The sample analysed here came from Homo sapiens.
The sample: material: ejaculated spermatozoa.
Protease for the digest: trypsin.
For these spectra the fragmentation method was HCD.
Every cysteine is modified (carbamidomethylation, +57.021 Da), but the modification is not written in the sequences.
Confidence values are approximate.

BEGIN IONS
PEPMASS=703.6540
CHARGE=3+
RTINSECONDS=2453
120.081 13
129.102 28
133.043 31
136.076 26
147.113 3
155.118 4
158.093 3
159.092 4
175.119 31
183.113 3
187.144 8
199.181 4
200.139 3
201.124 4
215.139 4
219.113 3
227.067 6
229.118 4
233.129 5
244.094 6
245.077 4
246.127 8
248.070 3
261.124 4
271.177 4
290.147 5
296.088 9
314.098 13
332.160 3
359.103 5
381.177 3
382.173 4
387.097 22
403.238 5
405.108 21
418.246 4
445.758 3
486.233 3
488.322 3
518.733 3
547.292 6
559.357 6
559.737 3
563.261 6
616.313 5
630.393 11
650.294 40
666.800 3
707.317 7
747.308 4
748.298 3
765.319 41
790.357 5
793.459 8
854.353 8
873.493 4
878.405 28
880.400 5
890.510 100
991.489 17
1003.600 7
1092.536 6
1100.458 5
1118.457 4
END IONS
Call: KAAFECM[Oxidation]YTLLDSCLDR
Probability correct: 99%
Modifications: oxidation on M7 | Molecular formula: C89H141N23O30S3 | Monoisotopic mass: 2107.9377 Da | Share of listed intensity explained: 51% | Cleavages seen: 14 of 16 | Residues the ladder does not order: K1-A2, C14-L15
Marked peaks: 120.08 (immonium F), 133.04 (immonium C(cam)), 136.08 (immonium Y), 158.09 (y1-NH3), 175.12 (y1), 183.11 (b2-NH3), 187.14 (TL-CO internal), 200.14 (b2), 201.12 (LD-CO internal), 215.14 (TL internal), 219.11 (AF internal), 229.12 (LD internal), 248.07 (SC internal), 271.18 (b3), 290.15 (y2), 418.25 (b4), 547.29 (b5), 559.74 (b9 2+), 563.26 (y4), 650.29 (y5), 707.32 (b6), 747.31 (y6-H2O), 748.30 (y6-NH3), 765.32 (y6), 790.36 (b7-CH4SO), 854.35 (b7), 878.41 (y7), 991.49 (y8), 1092.54 (y9), 1100.46 (b9-H2O), 1118.46 (b9)
Apparently also in the isolation window: EDCLPYAATVLR, charge 2, m/z 704.35; its peaks: 245.08 (b2), 405.11 (b3), 488.32 (y4), 559.36 (y5), 630.39 (y6), 793.46 (y7), 890.51 (y8), 1003.60 (y9)